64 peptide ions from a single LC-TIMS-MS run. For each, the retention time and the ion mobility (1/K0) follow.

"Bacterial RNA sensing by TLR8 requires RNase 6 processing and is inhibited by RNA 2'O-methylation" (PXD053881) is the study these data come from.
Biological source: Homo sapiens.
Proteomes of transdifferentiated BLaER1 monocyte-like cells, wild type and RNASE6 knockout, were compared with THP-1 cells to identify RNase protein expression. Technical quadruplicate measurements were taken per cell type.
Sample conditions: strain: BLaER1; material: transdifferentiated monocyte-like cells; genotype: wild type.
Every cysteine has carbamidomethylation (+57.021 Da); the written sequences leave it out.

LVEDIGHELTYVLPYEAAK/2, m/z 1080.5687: 79.2 min, 1/K0 1.290
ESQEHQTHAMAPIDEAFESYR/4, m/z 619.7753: 51.2 min, 1/K0 0.822
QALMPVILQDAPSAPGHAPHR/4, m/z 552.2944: 58.4 min, 1/K0 0.872
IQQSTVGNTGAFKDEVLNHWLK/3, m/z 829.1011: 69.1 min, 1/K0 1.043
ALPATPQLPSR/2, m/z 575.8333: 42.6 min, 1/K0 0.882
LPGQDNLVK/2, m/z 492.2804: 23.6 min, 1/K0 0.847
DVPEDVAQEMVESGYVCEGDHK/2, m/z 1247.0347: 71.8 min, 1/K0 1.318
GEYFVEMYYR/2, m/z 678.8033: 65.2 min, 1/K0 0.996
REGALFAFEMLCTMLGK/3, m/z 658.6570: 91.7 min, 1/K0 0.846
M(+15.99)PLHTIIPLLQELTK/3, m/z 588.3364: 85.0 min, 1/K0 0.802
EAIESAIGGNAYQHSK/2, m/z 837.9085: 26.7 min, 1/K0 1.150
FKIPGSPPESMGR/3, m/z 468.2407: 41.6 min, 1/K0 0.734
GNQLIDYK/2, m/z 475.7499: 24.4 min, 1/K0 0.834
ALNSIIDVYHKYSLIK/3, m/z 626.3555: 72.2 min, 1/K0 0.906
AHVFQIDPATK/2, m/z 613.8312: 26.9 min, 1/K0 0.921
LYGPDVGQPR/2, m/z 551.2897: 26.8 min, 1/K0 0.870
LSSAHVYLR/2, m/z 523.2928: 15.2 min, 1/K0 0.888
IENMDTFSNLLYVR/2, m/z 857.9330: 81.9 min, 1/K0 1.105
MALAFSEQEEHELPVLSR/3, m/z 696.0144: 71.1 min, 1/K0 0.895
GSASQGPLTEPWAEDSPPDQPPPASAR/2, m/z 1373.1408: 61.9 min, 1/K0 1.328
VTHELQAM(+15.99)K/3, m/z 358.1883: 5.7 min, 1/K0 0.631
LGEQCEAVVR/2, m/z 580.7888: 17.9 min, 1/K0 0.874
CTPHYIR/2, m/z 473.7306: 7.3 min, 1/K0 0.824
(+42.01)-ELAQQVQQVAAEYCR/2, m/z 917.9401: 73.9 min, 1/K0 1.100
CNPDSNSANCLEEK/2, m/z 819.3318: 12.3 min, 1/K0 1.026
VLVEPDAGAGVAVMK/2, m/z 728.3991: 54.2 min, 1/K0 1.005
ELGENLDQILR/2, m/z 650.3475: 69.1 min, 1/K0 0.904
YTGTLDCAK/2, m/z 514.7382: 10.6 min, 1/K0 0.847
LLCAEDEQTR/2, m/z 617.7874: 14.7 min, 1/K0 0.898
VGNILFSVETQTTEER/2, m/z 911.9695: 68.2 min, 1/K0 1.141
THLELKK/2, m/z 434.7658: 4.6 min, 1/K0 0.772
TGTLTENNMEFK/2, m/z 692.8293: 34.8 min, 1/K0 0.981
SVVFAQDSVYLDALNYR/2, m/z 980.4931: 82.1 min, 1/K0 1.169
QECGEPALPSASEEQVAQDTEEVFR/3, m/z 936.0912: 76.5 min, 1/K0 0.989
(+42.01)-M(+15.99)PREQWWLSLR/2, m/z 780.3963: 66.1 min, 1/K0 1.058
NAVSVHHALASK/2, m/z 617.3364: 6.9 min, 1/K0 0.935
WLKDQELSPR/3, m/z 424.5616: 26.3 min, 1/K0 0.766
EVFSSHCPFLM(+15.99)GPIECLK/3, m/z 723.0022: 72.0 min, 1/K0 0.878
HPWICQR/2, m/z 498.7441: 11.8 min, 1/K0 0.831
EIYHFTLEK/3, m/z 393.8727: 41.7 min, 1/K0 0.745
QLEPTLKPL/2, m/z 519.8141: 49.8 min, 1/K0 0.855
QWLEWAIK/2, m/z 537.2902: 73.6 min, 1/K0 0.871
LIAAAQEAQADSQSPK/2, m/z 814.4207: 24.5 min, 1/K0 1.157
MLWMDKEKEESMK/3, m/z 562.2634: 31.1 min, 1/K0 0.839
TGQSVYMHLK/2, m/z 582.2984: 18.4 min, 1/K0 0.946
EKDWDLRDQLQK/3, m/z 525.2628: 33.7 min, 1/K0 0.775
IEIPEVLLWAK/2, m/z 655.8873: 87.4 min, 1/K0 0.975
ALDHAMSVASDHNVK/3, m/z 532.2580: 15.9 min, 1/K0 0.855
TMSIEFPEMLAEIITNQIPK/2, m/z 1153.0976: 95.3 min, 1/K0 1.255
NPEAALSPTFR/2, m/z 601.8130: 39.6 min, 1/K0 0.891
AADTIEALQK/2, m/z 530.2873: 24.4 min, 1/K0 0.841
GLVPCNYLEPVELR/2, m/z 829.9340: 76.0 min, 1/K0 1.042
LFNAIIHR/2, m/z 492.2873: 35.6 min, 1/K0 0.843
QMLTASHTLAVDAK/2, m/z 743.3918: 30.2 min, 1/K0 1.049
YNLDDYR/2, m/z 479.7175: 27.5 min, 1/K0 0.829
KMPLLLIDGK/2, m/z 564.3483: 54.4 min, 1/K0 0.893
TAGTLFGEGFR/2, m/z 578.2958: 54.3 min, 1/K0 0.891
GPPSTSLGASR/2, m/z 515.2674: 11.5 min, 1/K0 0.831
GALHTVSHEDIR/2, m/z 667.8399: 8.9 min, 1/K0 0.977
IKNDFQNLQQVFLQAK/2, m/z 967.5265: 73.1 min, 1/K0 1.247
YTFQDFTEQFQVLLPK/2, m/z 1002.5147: 93.0 min, 1/K0 1.179
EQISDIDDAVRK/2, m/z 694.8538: 28.0 min, 1/K0 0.959
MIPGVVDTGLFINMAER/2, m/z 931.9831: 86.5 min, 1/K0 1.120
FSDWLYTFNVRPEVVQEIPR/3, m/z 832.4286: 85.3 min, 1/K0 0.962